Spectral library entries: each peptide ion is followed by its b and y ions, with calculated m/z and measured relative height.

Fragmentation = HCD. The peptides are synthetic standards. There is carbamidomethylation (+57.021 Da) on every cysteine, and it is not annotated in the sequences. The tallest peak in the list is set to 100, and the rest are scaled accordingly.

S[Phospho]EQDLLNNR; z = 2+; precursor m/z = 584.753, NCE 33
175.119 11 y1+
289.162 12 y2+
403.205 54 y3+
436.733 3 y7++
516.289 73 y4+
540.134 2 b4+
629.373 48 y5+
744.400 100 y6+
872.458 21 y7+
1001.501 5 y8+

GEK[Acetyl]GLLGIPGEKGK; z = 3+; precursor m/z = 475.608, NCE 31
187.071 4 b2+
204.134 3 y2+
308.177 84 y6++
320.687 1 b6++
332.229 8 y3+
349.198 1 b7++
357.177 8 b3+
414.198 6 b4+
461.272 3 y4+
518.293 20 y5+
527.282 14 b5+
534.824 2 y11++
615.346 100 y6+
619.877 3 y12++
640.366 3 b6+
697.388 19 b7+
728.430 1 y7+
785.452 6 y8+
810.472 1 b8+
898.536 2 y9+

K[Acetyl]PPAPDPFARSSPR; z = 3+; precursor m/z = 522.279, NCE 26
268.166 7 b2+
365.218 1 b3+
436.255 5 b4+
459.251 58 y8++
565.291 17 y10++
600.810 3 y11++
648.335 8 b6+
649.336 100 y12++
697.862 12 y13++

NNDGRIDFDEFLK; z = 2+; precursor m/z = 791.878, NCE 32
147.113 83 y1+
229.093 9 b2+
260.197 65 y2+
344.120 5 b3+
407.265 23 y3+
524.228 9 b9++
536.308 25 y4+
557.243 5 b5+
588.749 24 b10++
620.322 29 y10++
785.354 41 b7+
798.403 15 y6+
913.430 5 y7+
932.422 9 b8+
1026.514 6 y8+
1047.449 75 b9+
1176.492 100 b10+
1323.560 60 b11+
1436.644 22 b12+

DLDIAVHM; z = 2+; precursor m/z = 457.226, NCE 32
229.118 43 b2+
287.117 100 y2+
344.145 19 b3+
386.186 12 y3+
457.223 26 y4+
570.307 12 y5+
685.334 30 y6+

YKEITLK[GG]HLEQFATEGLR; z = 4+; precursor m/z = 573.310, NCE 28
175.119 4 y1+
288.161 9 y5++
288.203 1 y2+
292.166 11 b2+
323.680 2 y6++
345.224 28 y3+
421.208 5 b3+
457.254 2 b10+++
474.267 33 y4+
499.940 4 b11+++
514.939 1 y12+++
534.292 11 b4+
548.963 8 b12+++
564.314 8 b8++
572.642 5 b13+++
575.315 100 y5+
606.325 3 b14+++
620.856 2 b9++
635.340 3 b5+
646.352 23 y6+
649.339 2 b15+++
685.377 7 b10++
748.424 2 b6+
749.407 25 b11++
771.905 2 y12++
793.420 7 y7+
822.941 23 b12++
828.447 1 y13++
858.459 14 b13++
878.971 1 y14++
908.983 3 b14++
921.479 1 y8+

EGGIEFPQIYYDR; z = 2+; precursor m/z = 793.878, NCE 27
175.119 5 y1+
244.093 14 b3+
290.146 3 y2+
357.177 11 b4+
453.209 8 y3+
477.738 12 y7++
486.219 9 b5+
551.272 8 y8++
616.273 19 y4+
633.288 7 b6+
729.357 7 y5+
857.415 4 y6+
858.399 2 b8+
954.468 100 y7+
971.483 2 b9+
1101.536 35 y8+
1230.579 30 y9+

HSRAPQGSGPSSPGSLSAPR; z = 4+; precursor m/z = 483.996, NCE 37
175.119 11 y1+
225.098 7 b2+
272.172 16 y2+
339.178 7 b6++
343.209 16 y3+
367.688 5 b7++
381.199 6 b3+
392.719 22 y8++
411.204 14 b8++
430.241 100 y4+
435.209 3 b14+++
439.715 67 b9++
452.236 5 b4+
488.241 13 b10++
531.757 18 b11++
543.325 26 y5+
575.273 12 b12++
630.357 34 y6+
652.311 5 b14++
677.348 10 b6+
687.378 74 y7+
695.827 1 b15++
734.369 8 b7+
741.371 4 y16++
784.431 26 y8+
821.401 9 b8+
871.463 1 y9+
878.423 31 b9+
898.456 1 y19++
1062.508 1 b11+
1149.540 2 b12+

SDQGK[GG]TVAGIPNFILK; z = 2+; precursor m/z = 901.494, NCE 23
147.113 6 y1+
260.197 10 y2+
331.125 2 b3+
373.281 4 y3+
520.349 3 y4+
630.284 28 b5+
707.924 5 y12++
715.357 5 b13++
731.332 9 b6+
731.445 100 y6+
736.435 13 y13++
771.899 3 b14++
800.464 19 y14++
828.441 5 b15++
830.400 29 b7+
958.459 6 b9+
972.588 57 y9+
1071.543 71 b10+
1172.704 44 y11+
1429.707 4 b13+
1471.863 3 y13+
1542.791 7 b14+

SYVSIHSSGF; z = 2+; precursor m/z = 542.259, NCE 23
166.086 14 y1+
223.108 90 y2+
251.103 70 b2+
350.171 17 b3+
397.172 1 y4+
417.211 14 y8++
437.203 3 b4+
498.743 4 y9++
534.231 8 y5+
647.315 8 y6+
687.346 3 b6+
734.347 71 y7+
833.415 100 y8+
861.410 5 b8+
918.432 8 b9+

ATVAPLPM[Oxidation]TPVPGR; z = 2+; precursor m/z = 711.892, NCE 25
173.092 6 b2+
272.160 48 b3+
329.193 22 y3+
343.198 52 b4+
435.729 45 y8++
440.250 5 b5+
492.271 2 y9++
525.314 6 y5+
540.797 93 y10++
553.334 11 b6+
576.316 51 y11++
625.850 5 y12++
626.362 6 y6+
870.450 41 y8+
898.470 1 b9+
983.534 4 y9+
1080.587 100 y10+
1094.591 4 b11+
1151.624 9 y11+
1250.693 1 y12+

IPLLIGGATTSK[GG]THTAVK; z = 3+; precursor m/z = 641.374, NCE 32
147.113 35 y1+
159.113 12 y3++
211.144 78 b2+
246.181 9 y2+
317.218 11 y3+
324.228 77 b3+
418.266 18 y4+
437.312 27 b4+
493.275 6 y8++
543.799 14 y9++
555.325 15 y5+
594.323 8 y10++
629.841 12 y11++
656.373 24 y6+
658.352 28 y12++
686.863 100 y13++
743.405 82 y14++
799.947 74 y15++
856.489 39 y16++
898.510 14 y7+
905.015 15 y17++
985.543 29 y8+
1086.590 21 y9+
1187.638 16 y10+
1315.696 9 y12+
1372.718 22 y13+

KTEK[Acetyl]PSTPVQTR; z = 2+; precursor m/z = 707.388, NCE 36
175.119 3 y1+
230.150 4 b2+
359.193 2 b3+
404.225 1 y3+
528.296 2 y9++
529.298 5 b4+
600.346 12 y5+
701.394 5 y6+
788.426 9 y7+
885.479 100 y8+
1055.584 14 y9+
1184.627 15 y10+
1285.675 13 y11+